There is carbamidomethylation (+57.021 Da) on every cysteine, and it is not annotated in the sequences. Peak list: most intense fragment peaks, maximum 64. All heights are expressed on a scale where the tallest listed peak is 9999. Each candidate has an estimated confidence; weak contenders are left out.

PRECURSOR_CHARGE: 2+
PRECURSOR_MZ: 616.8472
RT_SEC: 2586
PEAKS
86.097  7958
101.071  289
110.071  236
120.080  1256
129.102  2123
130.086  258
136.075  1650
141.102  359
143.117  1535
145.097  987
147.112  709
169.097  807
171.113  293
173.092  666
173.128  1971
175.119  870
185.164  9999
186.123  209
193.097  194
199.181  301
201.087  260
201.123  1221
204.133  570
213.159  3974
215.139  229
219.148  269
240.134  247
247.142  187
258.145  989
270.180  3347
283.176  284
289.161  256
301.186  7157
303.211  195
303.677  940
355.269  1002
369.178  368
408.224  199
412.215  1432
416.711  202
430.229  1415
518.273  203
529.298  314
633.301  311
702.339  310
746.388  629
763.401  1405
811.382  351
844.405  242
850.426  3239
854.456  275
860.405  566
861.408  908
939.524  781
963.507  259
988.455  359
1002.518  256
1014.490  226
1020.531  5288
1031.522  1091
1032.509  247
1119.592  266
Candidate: LVGLSFSVEPGK
Confidence in the match: near certain
Elemental formula: C57H93N13O17
Share of listed intensity explained: 78%
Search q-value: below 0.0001
Measured neutral mass: 1231.680 Da
Order not fixed by the main ion series: F6-S7
Peaks accounted for:
  185.164 a2
  86.097 immonium L/I
  301.186 y3
  1020.531 y10
  213.159 b2
  270.180 b3
  850.426 y8
  129.102 y1-H2O
  173.128 internal LS-CO
  143.117 internal GL-CO
  412.215 y4-H2O
  430.229 y4
  763.401 y7
  120.080 immonium F
  201.123 internal LS
  258.145 internal GLS
  147.112 y1
  204.133 y2
  529.298 y5
  171.113 internal GL
  283.176 y3-H2O
  1119.592 y11
  963.507 y9
  130.086 y1-NH3
  1002.518 y10-H2O
  240.134 internal GLS-H2O
  186.123 y2-H2O
  416.711 y8-H2O^2+

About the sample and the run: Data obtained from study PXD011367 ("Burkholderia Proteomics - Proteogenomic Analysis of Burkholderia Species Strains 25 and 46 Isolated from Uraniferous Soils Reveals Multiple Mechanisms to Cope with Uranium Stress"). Organism(s): Burkholderia sp. H5.7(2011). Experimental condition: strain: SRS-46; genome: SAMN08567954; material: cells; treatment: untreated (no uranium); dose: 0 µM uranium; time: 1 day; medium: 4 M medium with 0.04% yeast extract. The protease here was trypsin. The measurements were made on Q Exactive.